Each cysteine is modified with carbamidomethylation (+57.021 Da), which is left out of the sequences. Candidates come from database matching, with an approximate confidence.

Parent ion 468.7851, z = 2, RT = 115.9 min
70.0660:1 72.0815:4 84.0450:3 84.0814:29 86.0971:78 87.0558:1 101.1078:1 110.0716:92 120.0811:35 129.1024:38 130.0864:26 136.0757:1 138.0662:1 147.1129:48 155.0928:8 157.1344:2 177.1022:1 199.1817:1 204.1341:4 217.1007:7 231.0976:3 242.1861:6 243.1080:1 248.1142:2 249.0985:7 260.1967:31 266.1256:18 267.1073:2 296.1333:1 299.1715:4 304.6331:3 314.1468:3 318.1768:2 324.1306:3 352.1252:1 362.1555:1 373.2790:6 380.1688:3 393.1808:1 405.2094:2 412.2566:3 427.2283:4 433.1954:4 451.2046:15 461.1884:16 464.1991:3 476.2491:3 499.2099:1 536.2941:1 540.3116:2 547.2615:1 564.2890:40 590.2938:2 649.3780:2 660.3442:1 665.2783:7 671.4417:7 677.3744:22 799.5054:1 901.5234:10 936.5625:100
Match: HQNALILK
How sure: 50%
Other possibilities: HQNALIIK (50%)
I/L variants: identical fragment masses.
Measured neutral mass: 935.556 Da
Fragment matches (best match):
y(1) +K 147.1129
y(2) +L 260.1967
y(3) +I 373.2790
y(6) +NAL 671.4417
y(7) +Q 799.5054
b(2) +HQ 266.1256
b(3) +N 380.1688
b(4) +A 451.2046
b(5) +L 564.2890
b(6) +I 677.3744
y(1)-H2O 129.1024
y(1)-NH3 130.0864
y(2)-H2O 242.1861
b(2)-H2O 248.1142
b(2)-NH3 249.0985
b(3)-H2O 362.1555
b(4)-H2O 433.1954
b(4)-H2O++ 217.1007
b(5)-NH3 547.2615
b(6)-NH3 660.3442
a(5) 536.2941
a(6) 649.3780
prec 936.5625
internal QN 243.1080
internal NAL 299.1715
internal QNA 314.1468
internal NALI 412.2566
internal QNAL 427.2283
Imm-Q-NH3 84.0450
Imm-K-NH3 84.0814
Imm-L/I 86.0971
Imm-N 87.0558
Imm-K 101.1078
Imm-H 110.0716
Probable second peptide in the scan: HEGHFGFNASNGK [z=3] - y(2) 204.1341, b(2) 267.1073, y(3) 318.1768, b(3) 324.1306, y(4) 405.2094, b(4) 461.1884, y(5) 476.2491, y(6) 590.2938, b(6) 665.2783

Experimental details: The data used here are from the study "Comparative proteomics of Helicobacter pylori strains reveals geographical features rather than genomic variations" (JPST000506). Enzyme: trypsin.